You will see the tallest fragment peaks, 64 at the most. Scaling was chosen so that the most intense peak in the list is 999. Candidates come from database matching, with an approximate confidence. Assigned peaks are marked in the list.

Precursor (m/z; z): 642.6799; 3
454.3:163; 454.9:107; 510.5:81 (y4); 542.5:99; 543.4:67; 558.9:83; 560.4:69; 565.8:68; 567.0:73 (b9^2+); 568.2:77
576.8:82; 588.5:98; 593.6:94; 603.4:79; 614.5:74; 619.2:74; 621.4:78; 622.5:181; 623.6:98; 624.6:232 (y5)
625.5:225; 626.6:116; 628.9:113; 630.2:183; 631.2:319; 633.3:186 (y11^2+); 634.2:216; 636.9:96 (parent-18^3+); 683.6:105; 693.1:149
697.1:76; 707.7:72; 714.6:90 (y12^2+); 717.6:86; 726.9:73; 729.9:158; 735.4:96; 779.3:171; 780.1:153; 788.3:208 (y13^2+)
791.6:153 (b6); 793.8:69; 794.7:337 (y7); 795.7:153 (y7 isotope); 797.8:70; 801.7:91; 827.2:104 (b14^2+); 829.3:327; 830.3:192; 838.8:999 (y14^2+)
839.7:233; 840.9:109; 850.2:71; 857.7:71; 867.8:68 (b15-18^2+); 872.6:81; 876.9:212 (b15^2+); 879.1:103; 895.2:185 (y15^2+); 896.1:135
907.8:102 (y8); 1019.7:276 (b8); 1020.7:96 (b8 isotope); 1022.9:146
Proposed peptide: HLTFYELDLGLNHVVR
Estimated confidence: 0.99
Chemical formula: C89H136N24O24
Precursor error: +1.0 ppm
Cleavages seen: 12 of 15
Residues the ladder does not order: L7-D8, G10-L11, H13-V14

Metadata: The sample is from Selaginella moellendorffii. Recorded for this sample: run type: fraction series; material: green tissue; extract: native protein extract, size exclusion chromatography; fraction: SEC fraction 12. Proteins were digested with trypsin. Instrument of acquisition: Orbitrap Fusion Lumos. The fragment scans are low resolution (about ±0.5 m/z).